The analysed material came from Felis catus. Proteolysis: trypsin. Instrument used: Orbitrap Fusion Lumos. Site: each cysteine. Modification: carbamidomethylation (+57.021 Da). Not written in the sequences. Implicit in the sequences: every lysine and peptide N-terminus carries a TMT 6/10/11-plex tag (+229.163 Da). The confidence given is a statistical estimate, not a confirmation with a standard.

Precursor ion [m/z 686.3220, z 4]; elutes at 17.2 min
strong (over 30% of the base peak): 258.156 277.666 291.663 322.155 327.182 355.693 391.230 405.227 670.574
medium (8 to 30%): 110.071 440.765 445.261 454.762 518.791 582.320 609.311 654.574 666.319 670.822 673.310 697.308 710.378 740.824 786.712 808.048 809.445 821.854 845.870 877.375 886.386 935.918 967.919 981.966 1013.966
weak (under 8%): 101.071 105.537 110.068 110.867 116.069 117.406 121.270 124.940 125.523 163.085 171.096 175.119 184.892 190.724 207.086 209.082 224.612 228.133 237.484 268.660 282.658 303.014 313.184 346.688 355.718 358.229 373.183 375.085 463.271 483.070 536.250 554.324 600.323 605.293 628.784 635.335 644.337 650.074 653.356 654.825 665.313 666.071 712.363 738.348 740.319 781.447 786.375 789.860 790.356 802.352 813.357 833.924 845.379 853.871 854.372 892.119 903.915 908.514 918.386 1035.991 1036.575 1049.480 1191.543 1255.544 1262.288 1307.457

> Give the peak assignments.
{"y1": 175.119, "y2": 322.155, "y4": 536.250, "y5": 673.310, "y6": 802.352, "y17 3+": 697.308, "b1": 358.229, "b2": 445.261, "b3": 582.320, "b3 2+": 291.663, "b4": 653.356, "b4 2+": 327.182, "b5": 710.378, "b5 2+": 355.693, "b6": 809.445, "b6 2+": 405.227, "b7": 908.514, "b7 2+": 454.762, "b8": 1036.575, "b8 2+": 518.791, "b9 2+": 600.323, "b11 2+": 712.363, "y2-CH4SO": 258.156, "y3-CH4SO": 373.183, "y5-CH4SO": 609.311, "y6-CH4SO": 738.348, "y10-CH4SO": 1255.544, "b3-H2O 2+": 282.658, "b5-H2O 2+": 346.688, "a3": 554.324, "a6": 781.447, "internal VQ": 228.133, "Imm-Q": 101.071, "Imm-H": 110.071}

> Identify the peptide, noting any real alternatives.
#1 QSHAGVVQYSHNQM(ox)QEHVDM(ox)R (prob. 0.99)

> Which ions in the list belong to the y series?
y1, y2, y4, y5, y6 and y17.

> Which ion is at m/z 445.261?
Peak at m/z 445.261, assigned b2: the first 2 residues (QS), charge 1+.

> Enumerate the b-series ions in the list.
b1, b2, b3, b4, b5, b6, b7, b8, b9 and b11.